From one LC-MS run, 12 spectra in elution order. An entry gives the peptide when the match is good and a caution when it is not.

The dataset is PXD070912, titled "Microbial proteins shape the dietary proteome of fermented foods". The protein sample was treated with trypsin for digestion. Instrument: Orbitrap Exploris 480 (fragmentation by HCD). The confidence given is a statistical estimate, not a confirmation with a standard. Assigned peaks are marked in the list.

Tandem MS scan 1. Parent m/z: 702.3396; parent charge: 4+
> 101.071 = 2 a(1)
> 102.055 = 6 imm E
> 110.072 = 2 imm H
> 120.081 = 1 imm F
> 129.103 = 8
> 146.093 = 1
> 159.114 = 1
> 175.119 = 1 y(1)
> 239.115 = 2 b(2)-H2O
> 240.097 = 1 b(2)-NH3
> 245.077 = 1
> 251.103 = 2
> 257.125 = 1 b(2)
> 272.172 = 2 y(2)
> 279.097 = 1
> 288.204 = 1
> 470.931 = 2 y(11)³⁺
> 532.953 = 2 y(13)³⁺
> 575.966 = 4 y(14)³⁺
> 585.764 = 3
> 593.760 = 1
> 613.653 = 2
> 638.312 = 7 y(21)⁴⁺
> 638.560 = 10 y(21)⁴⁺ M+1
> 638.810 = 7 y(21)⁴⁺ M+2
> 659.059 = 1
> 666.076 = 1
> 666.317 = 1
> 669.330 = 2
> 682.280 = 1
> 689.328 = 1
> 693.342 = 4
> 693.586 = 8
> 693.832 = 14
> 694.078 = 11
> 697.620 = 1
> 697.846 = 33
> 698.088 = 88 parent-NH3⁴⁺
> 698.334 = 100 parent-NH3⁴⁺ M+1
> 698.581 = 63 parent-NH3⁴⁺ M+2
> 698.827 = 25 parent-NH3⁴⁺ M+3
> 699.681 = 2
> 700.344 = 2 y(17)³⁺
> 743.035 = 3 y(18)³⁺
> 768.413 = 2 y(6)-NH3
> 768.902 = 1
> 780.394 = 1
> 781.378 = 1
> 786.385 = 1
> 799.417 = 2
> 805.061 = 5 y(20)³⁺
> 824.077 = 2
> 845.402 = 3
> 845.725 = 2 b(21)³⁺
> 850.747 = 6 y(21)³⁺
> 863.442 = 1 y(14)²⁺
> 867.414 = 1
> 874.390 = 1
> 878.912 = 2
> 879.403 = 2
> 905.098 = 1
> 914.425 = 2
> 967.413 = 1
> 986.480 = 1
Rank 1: QQHGEKEEDEGEQPRPFP(ox)FPRPR - speculative, 15%; QQHGEKEEDEGEQPRPFPFP(ox)RPR - speculative, 15%

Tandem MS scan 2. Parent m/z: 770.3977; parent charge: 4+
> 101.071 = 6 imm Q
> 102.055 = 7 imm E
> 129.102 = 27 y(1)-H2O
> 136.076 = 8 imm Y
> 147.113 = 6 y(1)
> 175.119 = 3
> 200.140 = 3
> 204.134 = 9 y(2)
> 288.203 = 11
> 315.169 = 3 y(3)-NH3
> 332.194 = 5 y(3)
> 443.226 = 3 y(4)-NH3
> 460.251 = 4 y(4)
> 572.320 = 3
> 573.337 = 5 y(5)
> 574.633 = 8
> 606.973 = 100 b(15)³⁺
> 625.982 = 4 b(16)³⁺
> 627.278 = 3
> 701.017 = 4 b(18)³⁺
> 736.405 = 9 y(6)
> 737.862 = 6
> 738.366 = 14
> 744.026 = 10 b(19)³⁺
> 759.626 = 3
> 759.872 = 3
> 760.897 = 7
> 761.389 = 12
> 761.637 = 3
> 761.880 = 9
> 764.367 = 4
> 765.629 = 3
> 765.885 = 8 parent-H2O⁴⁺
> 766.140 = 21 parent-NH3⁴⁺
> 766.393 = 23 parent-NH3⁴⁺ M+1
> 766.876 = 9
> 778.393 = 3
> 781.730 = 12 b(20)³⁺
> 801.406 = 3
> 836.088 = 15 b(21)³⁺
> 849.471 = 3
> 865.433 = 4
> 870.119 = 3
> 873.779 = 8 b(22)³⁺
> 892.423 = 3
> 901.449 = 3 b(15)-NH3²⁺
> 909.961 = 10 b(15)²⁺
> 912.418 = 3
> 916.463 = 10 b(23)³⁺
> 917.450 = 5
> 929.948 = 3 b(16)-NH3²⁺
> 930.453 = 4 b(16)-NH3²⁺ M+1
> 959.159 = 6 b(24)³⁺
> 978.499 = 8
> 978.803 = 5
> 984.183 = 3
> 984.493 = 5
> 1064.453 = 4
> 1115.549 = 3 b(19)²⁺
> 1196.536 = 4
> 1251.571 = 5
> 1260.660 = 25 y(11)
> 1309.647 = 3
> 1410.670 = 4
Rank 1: C(cam)TLNRNALRRPSYTN(deam)GPQEIYIQQGK - fair, 70%; C(cam)TLN(deam)RNALRRPSYTNGPQEIYIQQGK - speculative, 10%; C(cam)TLNRN(deam)ALRRPSYTNGPQEIYIQQGK - speculative, 5%

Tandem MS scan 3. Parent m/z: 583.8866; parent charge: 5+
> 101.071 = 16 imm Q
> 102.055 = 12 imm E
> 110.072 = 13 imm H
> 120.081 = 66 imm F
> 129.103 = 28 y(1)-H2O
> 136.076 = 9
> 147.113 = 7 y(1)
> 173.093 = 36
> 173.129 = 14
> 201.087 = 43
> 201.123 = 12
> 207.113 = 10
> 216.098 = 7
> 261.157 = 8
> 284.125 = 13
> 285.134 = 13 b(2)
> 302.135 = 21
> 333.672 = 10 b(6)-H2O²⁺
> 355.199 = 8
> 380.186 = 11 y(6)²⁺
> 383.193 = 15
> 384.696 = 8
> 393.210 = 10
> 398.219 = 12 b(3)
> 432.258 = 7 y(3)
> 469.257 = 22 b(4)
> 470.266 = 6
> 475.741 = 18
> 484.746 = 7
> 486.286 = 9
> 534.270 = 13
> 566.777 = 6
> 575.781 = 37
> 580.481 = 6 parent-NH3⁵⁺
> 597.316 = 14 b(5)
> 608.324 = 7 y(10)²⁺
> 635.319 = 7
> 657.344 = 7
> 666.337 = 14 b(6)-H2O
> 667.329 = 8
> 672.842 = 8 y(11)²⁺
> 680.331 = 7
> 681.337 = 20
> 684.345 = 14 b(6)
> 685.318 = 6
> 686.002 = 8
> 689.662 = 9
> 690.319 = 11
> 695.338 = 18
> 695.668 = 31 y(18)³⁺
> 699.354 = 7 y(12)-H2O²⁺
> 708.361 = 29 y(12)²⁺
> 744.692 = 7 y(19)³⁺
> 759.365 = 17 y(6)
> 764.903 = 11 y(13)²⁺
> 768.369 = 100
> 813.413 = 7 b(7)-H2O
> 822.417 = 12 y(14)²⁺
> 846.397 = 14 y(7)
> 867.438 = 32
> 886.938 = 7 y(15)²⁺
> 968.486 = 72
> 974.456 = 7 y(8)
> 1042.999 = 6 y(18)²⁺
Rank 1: HFLAQSFN(-nh3)TNEDIAEKLQSPDDERK - speculative, 35%; HFLAQSFNTN(-nh3)EDIAEKLQSPDDERK - speculative, 35%

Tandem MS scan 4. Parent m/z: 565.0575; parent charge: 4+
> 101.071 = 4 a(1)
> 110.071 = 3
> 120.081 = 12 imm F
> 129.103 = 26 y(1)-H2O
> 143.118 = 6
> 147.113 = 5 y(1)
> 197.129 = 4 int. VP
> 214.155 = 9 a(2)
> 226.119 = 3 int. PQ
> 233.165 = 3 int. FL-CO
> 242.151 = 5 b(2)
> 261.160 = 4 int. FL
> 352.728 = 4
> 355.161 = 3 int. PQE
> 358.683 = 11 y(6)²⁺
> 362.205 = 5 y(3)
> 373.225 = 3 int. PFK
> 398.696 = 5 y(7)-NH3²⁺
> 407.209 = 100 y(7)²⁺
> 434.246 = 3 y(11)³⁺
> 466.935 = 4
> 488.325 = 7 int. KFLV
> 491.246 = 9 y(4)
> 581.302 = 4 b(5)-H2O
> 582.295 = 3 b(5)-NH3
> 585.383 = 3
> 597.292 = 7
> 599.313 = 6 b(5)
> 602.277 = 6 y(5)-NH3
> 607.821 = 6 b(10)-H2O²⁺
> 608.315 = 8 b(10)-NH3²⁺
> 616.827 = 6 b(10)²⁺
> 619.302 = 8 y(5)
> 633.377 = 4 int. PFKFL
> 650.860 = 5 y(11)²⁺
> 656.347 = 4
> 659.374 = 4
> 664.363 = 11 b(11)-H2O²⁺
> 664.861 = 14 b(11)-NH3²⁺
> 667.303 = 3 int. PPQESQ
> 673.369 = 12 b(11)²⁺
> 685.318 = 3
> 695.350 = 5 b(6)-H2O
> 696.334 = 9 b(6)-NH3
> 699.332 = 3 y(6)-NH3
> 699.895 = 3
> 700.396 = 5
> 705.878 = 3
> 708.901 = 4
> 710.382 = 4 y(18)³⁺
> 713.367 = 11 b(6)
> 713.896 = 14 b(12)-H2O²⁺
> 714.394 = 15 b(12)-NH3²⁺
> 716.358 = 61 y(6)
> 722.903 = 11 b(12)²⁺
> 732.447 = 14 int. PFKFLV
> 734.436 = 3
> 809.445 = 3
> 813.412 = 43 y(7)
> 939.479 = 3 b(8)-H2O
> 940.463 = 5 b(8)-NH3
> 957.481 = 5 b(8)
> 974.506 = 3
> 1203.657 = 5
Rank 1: QIKNN(deam)NPFKFLVPPQESQK - tentative, 50%; QIKN(deam)NNPFKFLVPPQESQK - tentative, 45%

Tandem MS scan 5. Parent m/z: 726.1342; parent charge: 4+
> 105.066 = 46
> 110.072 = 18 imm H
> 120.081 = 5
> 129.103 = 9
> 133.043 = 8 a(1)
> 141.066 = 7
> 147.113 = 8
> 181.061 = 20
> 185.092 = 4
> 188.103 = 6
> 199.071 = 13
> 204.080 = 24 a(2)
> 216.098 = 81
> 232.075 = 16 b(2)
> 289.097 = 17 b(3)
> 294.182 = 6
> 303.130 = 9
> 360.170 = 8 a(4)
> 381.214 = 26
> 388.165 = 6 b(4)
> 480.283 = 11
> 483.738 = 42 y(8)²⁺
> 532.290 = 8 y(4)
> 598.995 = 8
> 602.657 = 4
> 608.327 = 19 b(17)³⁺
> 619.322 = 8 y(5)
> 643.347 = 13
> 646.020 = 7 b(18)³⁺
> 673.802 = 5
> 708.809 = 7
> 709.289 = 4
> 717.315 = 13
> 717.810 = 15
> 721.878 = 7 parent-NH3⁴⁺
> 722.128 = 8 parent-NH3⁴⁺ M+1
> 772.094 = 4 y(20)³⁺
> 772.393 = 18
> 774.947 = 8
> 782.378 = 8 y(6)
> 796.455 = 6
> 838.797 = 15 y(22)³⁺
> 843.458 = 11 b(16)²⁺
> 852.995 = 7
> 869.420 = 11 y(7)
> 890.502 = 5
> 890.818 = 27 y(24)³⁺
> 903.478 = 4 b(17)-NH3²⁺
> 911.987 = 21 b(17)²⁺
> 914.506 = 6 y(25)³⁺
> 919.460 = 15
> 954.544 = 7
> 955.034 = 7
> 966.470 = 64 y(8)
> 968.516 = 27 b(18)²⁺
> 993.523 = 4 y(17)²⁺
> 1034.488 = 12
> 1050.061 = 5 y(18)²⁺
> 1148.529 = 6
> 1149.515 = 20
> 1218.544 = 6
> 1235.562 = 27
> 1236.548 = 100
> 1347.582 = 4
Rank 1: C(cam)AGVTVSKLTLNRN(deam)GLHLPSYSPYPR - fair, 80%; C(cam)AGVTVSKLTLN(deam)RNGLHLPSYSPYPR - speculative, 15%

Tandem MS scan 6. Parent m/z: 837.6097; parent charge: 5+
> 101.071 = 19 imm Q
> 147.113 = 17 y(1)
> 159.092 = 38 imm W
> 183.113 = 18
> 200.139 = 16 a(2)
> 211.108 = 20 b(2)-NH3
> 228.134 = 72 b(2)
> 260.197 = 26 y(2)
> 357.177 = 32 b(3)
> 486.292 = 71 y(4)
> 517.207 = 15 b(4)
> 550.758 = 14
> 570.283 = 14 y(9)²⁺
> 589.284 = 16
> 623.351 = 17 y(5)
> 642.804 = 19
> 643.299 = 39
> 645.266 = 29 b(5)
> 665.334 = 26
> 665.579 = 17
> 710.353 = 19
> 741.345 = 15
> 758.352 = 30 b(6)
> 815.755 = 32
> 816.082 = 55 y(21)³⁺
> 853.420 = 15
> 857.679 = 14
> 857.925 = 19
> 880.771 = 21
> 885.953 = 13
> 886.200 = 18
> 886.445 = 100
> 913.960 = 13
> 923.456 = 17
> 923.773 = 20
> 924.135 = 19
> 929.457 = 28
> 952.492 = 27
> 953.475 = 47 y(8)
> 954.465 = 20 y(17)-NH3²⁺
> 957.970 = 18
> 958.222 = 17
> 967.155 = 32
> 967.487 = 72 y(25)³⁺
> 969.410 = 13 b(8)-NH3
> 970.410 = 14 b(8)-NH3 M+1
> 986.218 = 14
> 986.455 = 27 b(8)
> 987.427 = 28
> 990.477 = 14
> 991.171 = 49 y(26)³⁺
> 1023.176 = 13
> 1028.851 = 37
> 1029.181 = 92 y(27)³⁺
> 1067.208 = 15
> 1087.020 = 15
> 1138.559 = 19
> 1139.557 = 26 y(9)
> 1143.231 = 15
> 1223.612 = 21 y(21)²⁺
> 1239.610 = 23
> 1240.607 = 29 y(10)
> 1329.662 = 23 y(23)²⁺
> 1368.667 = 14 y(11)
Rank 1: LNEC(cam)QLNNLNALEPDHRVESEGGLIQTWN(deam)SQHPELK - tentative, 40%; LNEC(cam)QLNNLNALEPDHRVESEGGLIQTWNSQ(deam)HPELK - speculative, 30%; LNEC(cam)QLNNLNALEPDHRVESEGGLIQ(deam)TWNSQHPELK - speculative, 20%

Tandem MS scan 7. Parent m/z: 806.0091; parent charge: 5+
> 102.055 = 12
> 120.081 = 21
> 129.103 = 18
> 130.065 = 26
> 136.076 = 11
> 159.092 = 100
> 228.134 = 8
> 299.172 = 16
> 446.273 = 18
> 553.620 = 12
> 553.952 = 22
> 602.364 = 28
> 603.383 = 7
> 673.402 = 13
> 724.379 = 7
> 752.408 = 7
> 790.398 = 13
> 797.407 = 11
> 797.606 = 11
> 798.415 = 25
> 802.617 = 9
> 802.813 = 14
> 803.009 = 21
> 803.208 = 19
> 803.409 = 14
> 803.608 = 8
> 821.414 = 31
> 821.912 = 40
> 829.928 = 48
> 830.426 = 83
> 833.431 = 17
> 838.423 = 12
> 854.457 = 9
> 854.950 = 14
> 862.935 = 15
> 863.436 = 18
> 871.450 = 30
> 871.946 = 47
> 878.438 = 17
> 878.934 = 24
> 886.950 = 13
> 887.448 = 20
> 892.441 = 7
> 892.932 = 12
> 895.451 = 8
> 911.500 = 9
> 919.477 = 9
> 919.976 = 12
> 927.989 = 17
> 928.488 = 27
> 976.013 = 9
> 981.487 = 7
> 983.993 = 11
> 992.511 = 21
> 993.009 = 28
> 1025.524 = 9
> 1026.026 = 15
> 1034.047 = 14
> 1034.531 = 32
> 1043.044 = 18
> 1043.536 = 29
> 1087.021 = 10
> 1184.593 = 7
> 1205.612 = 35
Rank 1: not identified

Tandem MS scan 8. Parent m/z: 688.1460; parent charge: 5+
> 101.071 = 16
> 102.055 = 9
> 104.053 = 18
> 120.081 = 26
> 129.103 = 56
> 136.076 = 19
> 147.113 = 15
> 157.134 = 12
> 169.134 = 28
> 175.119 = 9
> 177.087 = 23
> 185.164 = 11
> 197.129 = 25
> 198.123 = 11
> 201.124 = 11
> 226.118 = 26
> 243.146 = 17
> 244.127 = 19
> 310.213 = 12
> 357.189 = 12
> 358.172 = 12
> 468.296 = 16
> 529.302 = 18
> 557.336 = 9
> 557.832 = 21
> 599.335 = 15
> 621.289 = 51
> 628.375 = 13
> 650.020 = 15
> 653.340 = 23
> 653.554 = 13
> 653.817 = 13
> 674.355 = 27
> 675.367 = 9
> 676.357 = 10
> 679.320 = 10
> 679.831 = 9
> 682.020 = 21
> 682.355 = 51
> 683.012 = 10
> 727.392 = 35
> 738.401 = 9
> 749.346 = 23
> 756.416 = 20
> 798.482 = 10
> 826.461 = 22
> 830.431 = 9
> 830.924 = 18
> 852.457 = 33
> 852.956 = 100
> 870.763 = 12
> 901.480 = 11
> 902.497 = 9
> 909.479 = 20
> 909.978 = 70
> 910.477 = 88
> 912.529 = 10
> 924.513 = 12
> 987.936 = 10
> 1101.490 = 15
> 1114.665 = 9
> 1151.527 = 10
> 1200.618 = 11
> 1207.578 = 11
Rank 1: no peptide assigned

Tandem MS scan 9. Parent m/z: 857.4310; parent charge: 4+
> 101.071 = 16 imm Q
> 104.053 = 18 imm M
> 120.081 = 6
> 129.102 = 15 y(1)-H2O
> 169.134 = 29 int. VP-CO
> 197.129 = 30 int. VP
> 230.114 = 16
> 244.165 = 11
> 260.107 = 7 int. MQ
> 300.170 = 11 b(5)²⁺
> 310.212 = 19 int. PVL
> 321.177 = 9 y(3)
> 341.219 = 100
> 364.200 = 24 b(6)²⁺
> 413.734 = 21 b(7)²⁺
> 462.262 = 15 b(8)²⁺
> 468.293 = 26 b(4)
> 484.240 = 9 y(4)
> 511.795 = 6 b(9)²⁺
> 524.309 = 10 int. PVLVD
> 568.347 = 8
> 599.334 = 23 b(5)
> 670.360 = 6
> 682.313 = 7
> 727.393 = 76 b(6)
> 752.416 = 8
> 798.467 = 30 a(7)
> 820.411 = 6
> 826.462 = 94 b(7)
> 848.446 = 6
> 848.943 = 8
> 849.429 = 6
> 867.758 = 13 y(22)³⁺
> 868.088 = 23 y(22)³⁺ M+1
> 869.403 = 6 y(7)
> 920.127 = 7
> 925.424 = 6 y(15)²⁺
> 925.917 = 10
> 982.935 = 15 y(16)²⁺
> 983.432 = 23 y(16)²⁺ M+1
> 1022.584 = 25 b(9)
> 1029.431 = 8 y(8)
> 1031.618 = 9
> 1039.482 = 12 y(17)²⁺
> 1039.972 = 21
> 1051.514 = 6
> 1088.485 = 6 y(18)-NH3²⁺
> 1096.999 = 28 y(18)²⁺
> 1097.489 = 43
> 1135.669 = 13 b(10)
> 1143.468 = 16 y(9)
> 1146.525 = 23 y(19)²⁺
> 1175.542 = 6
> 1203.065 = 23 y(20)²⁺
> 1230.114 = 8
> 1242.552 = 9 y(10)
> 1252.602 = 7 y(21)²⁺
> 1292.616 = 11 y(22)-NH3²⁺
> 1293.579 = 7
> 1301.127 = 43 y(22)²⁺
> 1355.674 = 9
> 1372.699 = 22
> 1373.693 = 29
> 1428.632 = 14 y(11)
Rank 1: RTPLMQVPVLVDLN(deam)GNHLWVNC(cam)EQQYSSK - good, 85%; RTPLMQVPVLVDLNGN(deam)HLWVNC(cam)EQQYSSK - speculative, 15%
Formula: C150H236N42O46S2
Residues whose order the peaks leave open: R1-L4, G15-L18, E23-Q25, S27-K29

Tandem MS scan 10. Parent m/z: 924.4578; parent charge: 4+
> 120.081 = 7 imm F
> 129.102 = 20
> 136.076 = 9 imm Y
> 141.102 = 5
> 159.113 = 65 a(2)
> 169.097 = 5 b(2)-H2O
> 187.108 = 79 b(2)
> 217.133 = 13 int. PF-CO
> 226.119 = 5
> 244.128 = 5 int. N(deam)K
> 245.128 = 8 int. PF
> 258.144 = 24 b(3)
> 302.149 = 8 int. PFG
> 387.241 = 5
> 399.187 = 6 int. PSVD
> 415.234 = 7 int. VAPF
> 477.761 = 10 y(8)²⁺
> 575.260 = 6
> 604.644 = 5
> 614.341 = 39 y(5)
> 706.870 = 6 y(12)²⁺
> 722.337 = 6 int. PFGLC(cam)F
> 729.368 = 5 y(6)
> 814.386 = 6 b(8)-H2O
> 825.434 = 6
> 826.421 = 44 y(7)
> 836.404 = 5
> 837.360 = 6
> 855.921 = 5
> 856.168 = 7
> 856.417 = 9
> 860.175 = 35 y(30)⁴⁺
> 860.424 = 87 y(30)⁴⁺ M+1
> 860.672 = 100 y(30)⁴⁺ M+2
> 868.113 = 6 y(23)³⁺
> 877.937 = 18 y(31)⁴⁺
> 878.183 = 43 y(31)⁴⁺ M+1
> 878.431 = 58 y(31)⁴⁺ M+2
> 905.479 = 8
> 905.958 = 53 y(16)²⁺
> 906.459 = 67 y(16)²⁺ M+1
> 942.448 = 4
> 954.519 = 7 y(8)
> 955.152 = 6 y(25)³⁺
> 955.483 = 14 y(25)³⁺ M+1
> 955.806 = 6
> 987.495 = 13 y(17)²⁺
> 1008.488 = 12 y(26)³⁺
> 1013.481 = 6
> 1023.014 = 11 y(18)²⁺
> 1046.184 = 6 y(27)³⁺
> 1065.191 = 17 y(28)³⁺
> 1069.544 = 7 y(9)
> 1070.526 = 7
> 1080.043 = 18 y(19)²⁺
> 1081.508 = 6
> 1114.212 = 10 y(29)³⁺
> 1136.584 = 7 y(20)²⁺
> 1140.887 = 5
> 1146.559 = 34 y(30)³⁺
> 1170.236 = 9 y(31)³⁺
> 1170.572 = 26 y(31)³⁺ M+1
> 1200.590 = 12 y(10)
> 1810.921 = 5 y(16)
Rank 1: SVAPFGLC(cam)FNSN(deam)KINAYPSVDLVMDKPN(deam)GPVWR - tentative, 40%; SVAPFGLC(cam)FN(deam)SNKINAYPSVDLVMDKPN(deam)GPVWR - tentative, 40%; SVAPFGLC(cam)FNSNKINAYPSVDLVMDKPN(deam)GPVWR as its M+1 isotope - speculative, 15%

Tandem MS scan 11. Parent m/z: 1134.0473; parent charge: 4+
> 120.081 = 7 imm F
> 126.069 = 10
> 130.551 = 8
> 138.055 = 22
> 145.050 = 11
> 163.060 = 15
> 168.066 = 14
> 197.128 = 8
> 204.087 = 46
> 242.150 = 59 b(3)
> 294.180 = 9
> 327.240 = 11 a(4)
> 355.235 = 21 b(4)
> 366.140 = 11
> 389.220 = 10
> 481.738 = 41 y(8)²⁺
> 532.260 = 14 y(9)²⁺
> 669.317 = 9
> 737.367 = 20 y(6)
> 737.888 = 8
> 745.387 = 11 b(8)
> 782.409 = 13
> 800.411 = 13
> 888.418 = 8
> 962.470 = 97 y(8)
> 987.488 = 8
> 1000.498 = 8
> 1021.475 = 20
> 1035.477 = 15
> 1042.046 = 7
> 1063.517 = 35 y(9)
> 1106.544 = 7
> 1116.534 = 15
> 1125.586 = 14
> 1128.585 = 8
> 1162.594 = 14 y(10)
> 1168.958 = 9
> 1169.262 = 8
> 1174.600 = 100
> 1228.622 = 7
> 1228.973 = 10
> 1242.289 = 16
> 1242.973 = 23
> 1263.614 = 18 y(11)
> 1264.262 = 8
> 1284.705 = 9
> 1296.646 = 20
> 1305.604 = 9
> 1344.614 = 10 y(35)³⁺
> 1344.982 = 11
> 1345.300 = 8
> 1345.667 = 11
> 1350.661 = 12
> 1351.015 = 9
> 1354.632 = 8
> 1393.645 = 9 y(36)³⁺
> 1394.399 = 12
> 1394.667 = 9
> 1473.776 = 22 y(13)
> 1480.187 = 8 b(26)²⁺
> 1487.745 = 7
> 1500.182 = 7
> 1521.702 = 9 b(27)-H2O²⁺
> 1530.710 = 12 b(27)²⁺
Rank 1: GALIFGDAPN(deam)NM(ox)QQFHNQDIFHDLAFTPLTVTPQGEYNVR - speculative, 20%; GALIFGDAPNN(deam)M(ox)QQFHNQDIFHDLAFTPLTVTPQGEYNVR - speculative, 20%; GALIFGDAPNNM(ox)QQFHN(deam)QDIFHDLAFTPLTVTPQGEYNVR - speculative, 20%; GALIFGDAPNNM(ox)Q(deam)QFHNQDIFHDLAFTPLTVTPQGEYNVR - speculative, 5%

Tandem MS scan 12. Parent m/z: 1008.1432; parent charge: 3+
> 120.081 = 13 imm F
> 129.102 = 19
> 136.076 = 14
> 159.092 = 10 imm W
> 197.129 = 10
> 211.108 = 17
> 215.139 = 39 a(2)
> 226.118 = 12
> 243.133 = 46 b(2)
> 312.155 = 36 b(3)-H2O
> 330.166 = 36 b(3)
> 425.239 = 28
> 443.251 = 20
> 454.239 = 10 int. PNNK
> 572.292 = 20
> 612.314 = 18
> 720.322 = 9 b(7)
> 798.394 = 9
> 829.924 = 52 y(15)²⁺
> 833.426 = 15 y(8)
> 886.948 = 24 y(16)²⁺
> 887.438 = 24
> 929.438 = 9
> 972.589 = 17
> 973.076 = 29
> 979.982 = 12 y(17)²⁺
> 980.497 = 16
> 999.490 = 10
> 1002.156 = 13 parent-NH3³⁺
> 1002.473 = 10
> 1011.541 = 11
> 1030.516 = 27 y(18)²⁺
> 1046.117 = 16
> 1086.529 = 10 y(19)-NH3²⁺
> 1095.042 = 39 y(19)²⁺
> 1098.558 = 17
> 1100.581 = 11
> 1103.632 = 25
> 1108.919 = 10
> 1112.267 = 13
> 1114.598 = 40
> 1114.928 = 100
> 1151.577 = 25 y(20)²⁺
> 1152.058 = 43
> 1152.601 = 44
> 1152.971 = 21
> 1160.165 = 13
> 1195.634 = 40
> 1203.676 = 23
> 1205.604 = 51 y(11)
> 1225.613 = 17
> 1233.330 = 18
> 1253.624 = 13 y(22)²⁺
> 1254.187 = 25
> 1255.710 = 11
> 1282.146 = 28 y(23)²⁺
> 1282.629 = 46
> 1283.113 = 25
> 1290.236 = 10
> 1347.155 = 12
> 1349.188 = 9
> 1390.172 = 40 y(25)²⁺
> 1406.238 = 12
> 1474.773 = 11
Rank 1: IESEGGFIETWNPNNKPFQC(cam)AGVALSR as its M+1 isotope - good, 85%
Formula: C133H201N37O42S
Residues whose order the peaks leave open: I1-E2, G6-F7, P13-K16, P17-Q19, C20-R27